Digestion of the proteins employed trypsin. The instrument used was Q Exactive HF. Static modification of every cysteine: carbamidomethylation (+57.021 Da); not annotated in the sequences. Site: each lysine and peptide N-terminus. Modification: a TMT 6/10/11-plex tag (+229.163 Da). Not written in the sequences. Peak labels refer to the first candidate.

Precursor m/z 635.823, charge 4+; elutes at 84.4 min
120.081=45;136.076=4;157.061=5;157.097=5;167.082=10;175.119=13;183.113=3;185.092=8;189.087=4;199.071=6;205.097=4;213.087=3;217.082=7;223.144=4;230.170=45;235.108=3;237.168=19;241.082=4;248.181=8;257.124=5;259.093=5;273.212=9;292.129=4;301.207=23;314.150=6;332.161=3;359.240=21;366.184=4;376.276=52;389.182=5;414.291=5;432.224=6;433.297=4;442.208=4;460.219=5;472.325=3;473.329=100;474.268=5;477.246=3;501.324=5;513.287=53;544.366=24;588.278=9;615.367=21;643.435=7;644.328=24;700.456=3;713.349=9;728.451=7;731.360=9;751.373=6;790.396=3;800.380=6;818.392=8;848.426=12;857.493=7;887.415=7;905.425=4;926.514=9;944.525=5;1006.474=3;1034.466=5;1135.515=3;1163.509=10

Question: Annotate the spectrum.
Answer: immonium F 120.081, internal PS-CO 157.097, internal PS-H2O 167.082, internal PS 185.092, internal SE-CO 189.087, internal SE-H2O 199.071, internal FG 205.097, internal PD 213.087, internal SE 217.082, intact tag 230.170, internal SF 235.108, y2++ 237.168, internal EE-H2O 241.082, internal GAQ 257.124, internal EE 259.093, a1 273.212, internal SFG 292.129, b1 301.207, internal FPS-H2O 314.150, internal FPS 332.161, y1 376.276, internal PSFG 389.182, internal PSFGA 460.219, y2 473.329, b3 513.287, y3 544.366, internal PSFGAQ 588.278, y4 643.435, b4 644.328, b5-H2O 713.349, b5 731.360, a6 790.396, b6-H2O 800.380, b6 818.392, b7-H2O 887.415, b7 905.425, a8 1006.474, b8 1034.466, a9 1135.515, b9 1163.509

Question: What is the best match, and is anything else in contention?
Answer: APDMSSSEEFPSFGAQVAPK - 0.99